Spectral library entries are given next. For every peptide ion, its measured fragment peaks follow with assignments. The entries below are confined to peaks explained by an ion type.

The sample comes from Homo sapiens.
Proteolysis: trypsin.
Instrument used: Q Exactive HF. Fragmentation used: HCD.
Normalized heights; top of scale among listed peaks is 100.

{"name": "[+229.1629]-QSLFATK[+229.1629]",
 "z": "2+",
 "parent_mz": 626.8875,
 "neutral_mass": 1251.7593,
 "moz": [120.081, 230.170, 330.234, 358.229, 376.276, 417.266, 427.251, 445.261, 477.323, 530.350, 540.334, 548.361, 558.345, 677.418, 695.429, 705.413, 776.450, 808.512, 877.498, 895.547],
 "i": [7, 100, 23, 33, 31, 11, 4, 40, 27, 16, 8, 26, 30, 11, 23, 33, 16, 7, 5, 19],
 "annotation": ["imm F", "tag ion", "a1", "b1", "y1", "a2", "b2-H2O", "b2", "y2", "a3", "b3-H2O", "y3", "b3", "y4-H2O", "y4", "b4", "b5", "y5", "b6", "y6"]}
Certainty: confident, 99%

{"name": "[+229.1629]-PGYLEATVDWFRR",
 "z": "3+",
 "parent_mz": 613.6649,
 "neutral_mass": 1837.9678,
 "moz": [112.087, 120.081, 136.076, 159.092, 175.119, 230.170, 332.687, 384.245, 461.262, 519.313, 547.308, 632.397, 647.341, 660.392, 664.368, 761.440, 762.367, 789.434, 860.471],
 "i": [16, 33, 38, 79, 80, 79, 50, 39, 11, 42, 100, 15, 36, 48, 17, 10, 21, 50, 25],
 "annotation": ["imm R-NH3", "imm F", "imm Y", "imm W", "y1", "tag ion", "y4²⁺", "b2", "y3-NH3", "a3", "b3", "a4", "y4-NH3", "b4", "y4", "a5", "y5-NH3", "b5", "b6"]}
Certainty: confident, 99%

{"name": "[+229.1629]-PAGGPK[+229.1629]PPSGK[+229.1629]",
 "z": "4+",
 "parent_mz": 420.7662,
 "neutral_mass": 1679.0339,
 "moz": [195.113, 230.170, 309.195, 357.721, 370.265, 376.276, 398.260, 433.297, 455.282, 455.318, 483.811, 502.319, 512.303, 520.329, 599.372, 617.382, 714.435],
 "i": [3, 100, 8, 7, 5, 7, 11, 14, 18, 2, 39, 4, 38, 24, 5, 26, 6],
 "annotation": ["PP internal", "tag ion", "y4²⁺", "y5²⁺", "a2", "y1", "b2", "y2", "b3", "PK[+229.1629] internal", "b6²⁺", "y3-H2O", "b4", "y3", "y4-H2O", "y4", "y5"]}
Certainty: confident, 99%

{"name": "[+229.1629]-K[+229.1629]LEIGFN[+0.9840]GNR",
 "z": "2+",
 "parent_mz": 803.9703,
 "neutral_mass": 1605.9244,
 "moz": [112.087, 158.093, 175.119, 230.170, 272.135, 329.157, 346.183, 443.199, 444.184, 461.210, 500.334, 559.433, 587.429, 631.382, 700.512, 778.384, 795.457, 801.560, 829.555, 914.645, 942.638, 999.661, 1020.512, 1118.734, 1146.728, 1261.756],
 "i": [5, 9, 32, 41, 5, 11, 100, 7, 7, 17, 5, 8, 23, 10, 7, 8, 5, 8, 22, 5, 7, 7, 5, 7, 5, 15],
 "annotation": ["imm R-NH3", "y1-NH3", "y1", "tag ion", "y2-NH3", "y3-NH3", "y3", "y4-H2O", "y4-NH3", "y4", "b5²⁺", "a1", "b1", "b7²⁺", "b2", "y7", "precursor-NH3²⁺", "a3", "b3", "a4", "b4", "b5", "y9", "a6", "b6", "b7"]}
Certainty: confident, 99%

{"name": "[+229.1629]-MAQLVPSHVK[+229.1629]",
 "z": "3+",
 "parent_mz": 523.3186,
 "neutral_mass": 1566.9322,
 "moz": [110.072, 209.140, 225.098, 230.170, 237.134, 304.140, 306.705, 322.151, 333.215, 361.210, 376.275, 404.252, 432.247, 475.344, 532.311, 560.306, 612.403, 645.395, 673.390, 699.435, 772.458, 796.488],
 "i": [44, 8, 9, 50, 4, 4, 10, 6, 12, 33, 55, 3, 27, 43, 16, 100, 9, 14, 44, 9, 10, 17],
 "annotation": ["imm H", "HV-CO internal", "SH internal", "tag ion", "HV internal", "PSH-H2O internal", "y3²⁺", "PSH internal", "a1", "b1", "y1", "a2", "b2", "y2", "a3", "b3", "y3", "a4", "b4", "y4", "b5", "y5"]}
Certainty: confident, 99%